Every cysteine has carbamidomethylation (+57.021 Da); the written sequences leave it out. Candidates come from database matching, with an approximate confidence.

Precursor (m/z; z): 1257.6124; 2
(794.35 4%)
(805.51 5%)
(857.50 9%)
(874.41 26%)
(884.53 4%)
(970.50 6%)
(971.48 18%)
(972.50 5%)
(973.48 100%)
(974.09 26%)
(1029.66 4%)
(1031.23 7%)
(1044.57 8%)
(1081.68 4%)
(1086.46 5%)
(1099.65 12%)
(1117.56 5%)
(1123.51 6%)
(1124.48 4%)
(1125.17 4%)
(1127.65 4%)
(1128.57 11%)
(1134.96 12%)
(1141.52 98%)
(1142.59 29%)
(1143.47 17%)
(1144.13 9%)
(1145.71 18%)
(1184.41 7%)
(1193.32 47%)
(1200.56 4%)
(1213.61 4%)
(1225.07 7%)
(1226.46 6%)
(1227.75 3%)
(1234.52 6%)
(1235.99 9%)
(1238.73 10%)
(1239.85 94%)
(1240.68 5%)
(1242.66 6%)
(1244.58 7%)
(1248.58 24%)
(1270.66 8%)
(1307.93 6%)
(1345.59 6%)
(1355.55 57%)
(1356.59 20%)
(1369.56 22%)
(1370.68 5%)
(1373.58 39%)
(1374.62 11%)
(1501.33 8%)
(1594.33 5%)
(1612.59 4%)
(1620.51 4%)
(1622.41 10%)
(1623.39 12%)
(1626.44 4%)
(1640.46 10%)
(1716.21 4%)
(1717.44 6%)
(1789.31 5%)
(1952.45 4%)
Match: EVPGADRYQEVEPGIPGSAATSQR, probability 0.90
Mods: none
Monoisotopic mass: 2513.2146 Da
Precursor error: -1.7 ppm
Share of listed intensity explained: 59%
Peak labels: 973.48 is y18^2, 1141.52 is y12, 1355.55 is b12-H2O, 1193.32 is y23^2, 1373.58 is b12, 1142.59 is y12+i, 874.41 is y9, 1248.58 is prec-H2O^2, 1369.56 is y14, 1145.71 is b10, 1374.62 is b12+i, 1128.57 is b10-NH3, 857.50 is y9-NH3, 1270.66 is y13, 1044.57 is y11, 1031.23 is y19^2, 1244.58 is b11, 970.50 is y10-NH3, 1123.51 is y12-H2O, 1345.59 is a12, 1226.46 is b11-H2O, 1370.68 is y14+i, 1117.56 is a10, 1127.65 is b10-H2O

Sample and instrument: Source organism: Rattus norvegicus. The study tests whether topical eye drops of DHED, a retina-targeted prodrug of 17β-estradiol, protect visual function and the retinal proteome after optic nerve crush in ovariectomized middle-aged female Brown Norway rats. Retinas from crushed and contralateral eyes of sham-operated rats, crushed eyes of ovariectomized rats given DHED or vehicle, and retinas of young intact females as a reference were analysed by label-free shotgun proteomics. Experimental condition: strain: Brown Norway; material: retina. Enzymatic digestion was performed using trypsin. The instrument used was LTQ Orbitrap Velos. Fragment tolerance: 0.5 m/z.